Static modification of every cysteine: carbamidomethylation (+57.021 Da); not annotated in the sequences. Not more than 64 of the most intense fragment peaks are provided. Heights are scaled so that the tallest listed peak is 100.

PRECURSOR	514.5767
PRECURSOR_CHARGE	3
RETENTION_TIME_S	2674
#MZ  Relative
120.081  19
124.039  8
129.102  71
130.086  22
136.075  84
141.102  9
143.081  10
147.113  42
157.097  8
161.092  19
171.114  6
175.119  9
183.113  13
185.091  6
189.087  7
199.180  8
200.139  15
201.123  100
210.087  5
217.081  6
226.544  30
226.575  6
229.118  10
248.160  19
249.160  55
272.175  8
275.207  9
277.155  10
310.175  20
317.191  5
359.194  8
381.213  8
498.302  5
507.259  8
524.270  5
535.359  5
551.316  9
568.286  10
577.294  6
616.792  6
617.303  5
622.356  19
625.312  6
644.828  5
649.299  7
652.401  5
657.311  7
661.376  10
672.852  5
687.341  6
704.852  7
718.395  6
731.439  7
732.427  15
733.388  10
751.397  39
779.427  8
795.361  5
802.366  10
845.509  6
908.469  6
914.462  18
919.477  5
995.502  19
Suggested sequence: DLNGM(+15.99)SEDEFLKK
Confidence in the match: 99%
Elemental formula: C65H104N16O25S; Precursor mass error: +0.2 ppm; Intensity explained: 34%; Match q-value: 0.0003; Protein match: DUF1015 domain-containing protein (Ferpe_0324, H9UAC2); Taxon: Fervidobacterium pennivorans; Precursor neutral mass: 1540.708 Da; Residues whose order the peaks leave open: D1-L2, N3-M5, D8-E9, F10-L11
Interpreted peaks: 120.081 (Imm-F) | 129.102 (y1-H2O) | 130.086 (y1-NH3) | 147.113 (y1) | 201.123 (a2) | 229.118 (b2) | 275.207 (y2) | 381.213 (y6-H2O^2) | 535.359 (y4) | 779.427 (y6) | 908.469 (y7) | 995.502 (y8)
Likely co-fragmented peptide: LYEAGLAYK (2+, m/z 514.28): 277.155 (b2) | 310.175 (y2) | 551.316 (y5) | 622.356 (y6) | 751.397 (y7) | 914.462 (y8)

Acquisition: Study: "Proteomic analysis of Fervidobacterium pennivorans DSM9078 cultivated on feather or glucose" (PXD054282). Sample from Fervidobacterium pennivorans DSM 9078. The sample: strain: DSM 9078; genome: CP003260. The enzyme used for digestion was trypsin. The instrument in this experiment was Orbitrap Exploris 480.